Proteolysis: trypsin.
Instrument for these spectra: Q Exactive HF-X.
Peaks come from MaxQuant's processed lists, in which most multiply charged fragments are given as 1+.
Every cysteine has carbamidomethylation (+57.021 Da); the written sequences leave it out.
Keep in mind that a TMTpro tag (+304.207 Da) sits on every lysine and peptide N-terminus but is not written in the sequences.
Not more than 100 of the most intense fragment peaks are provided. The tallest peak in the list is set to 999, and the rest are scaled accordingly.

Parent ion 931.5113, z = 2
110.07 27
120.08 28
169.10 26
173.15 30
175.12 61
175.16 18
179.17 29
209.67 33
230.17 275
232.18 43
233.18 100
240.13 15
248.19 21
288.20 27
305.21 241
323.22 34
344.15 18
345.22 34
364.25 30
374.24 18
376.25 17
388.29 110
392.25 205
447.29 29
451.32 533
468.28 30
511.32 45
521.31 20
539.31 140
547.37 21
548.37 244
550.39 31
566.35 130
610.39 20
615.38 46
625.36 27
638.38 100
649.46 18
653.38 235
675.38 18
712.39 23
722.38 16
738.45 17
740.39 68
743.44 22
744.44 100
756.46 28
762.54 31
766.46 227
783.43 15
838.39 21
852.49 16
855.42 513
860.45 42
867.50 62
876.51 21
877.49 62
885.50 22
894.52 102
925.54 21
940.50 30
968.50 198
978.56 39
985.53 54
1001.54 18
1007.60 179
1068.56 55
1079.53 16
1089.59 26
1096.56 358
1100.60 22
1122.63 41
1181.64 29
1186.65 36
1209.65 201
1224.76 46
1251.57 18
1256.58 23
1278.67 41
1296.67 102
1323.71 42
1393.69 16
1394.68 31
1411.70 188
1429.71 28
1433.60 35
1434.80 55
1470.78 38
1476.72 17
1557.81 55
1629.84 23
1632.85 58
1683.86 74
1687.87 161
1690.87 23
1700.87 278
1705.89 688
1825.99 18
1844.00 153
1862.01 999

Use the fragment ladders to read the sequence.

For the precursor at m/z 931.5113 in charge state 2+, the neutral mass is 1861.008 Da.

y-ion ladder, read starting at the C-terminus, from H2O plus a proton (19.018):
y1 451.32: +432.30 = K(+304.21)
y2 566.35: +115.03 = D
y3 653.38: +87.03 = S
y4 766.46: +113.08 = L/I
y5 894.52: +128.06 = Q
y6 1007.60: +113.08 = L/I
y7 1122.63: +115.03 = D
y9 1323.71: +201.08 = a gap that could be N + S
y10 1470.78: +147.07 = F
Subtract the last y ion from the whole peptide (MH+): 391.24 = S with the terminal +304.21

For the b series, read from the N-terminus and start from a proton (1.007):
b1 392.25: +391.24 = S with the terminal +304.21
b2 539.31: +147.06 = F
b4 740.39: +201.08 = a gap that could be N + S
b5 855.42: +115.03 = D
b6 968.50: +113.08 = L/I
b7 1096.56: +128.06 = Q
b8 1209.65: +113.09 = L/I
b9 1296.67: +87.02 = S
b10 1411.70: +115.03 = D
From the last b ion to the whole peptide (MH+, less water): 432.30 = K(+304.21)

The steps fix SF(201.08 Da)DLQLSDK, where a mass stands for residues that they leave open. Each L may be isoleucine.

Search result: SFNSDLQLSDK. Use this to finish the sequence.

201.08 = NS (calculated 201.075)
Peptide mass: 1861.008 Da (calculated).

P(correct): 0.99
Fragment matches:
  120.08 imm F
  305.21 cleaved tag
  364.25 a1
  392.25 b1
  451.32 y1
  511.32 a2
  521.31 b2-H2O
  539.31 b2
  566.35 y2
  625.36 a3
  653.38 y3
  712.39 a4
  722.38 b4-H2O
  740.39 b4
  766.46 y4
  838.39 b5-NH3
  855.42 b5
  876.51 y5-H2O
  877.49 y5-NH3
  894.52 y5
  940.50 a6
  968.50 b6
  1007.60 y6
  1068.56 a7
  1079.53 b7-NH3
  1096.56 b7
  1122.63 y7
  1181.64 a8
  1209.65 b8
  1278.67 b9-H2O
  1296.67 b9
  1323.71 y9
  1393.69 b10-H2O
  1394.68 b10-NH3
  1411.70 b10
  1470.78 y10
  1862.01 parent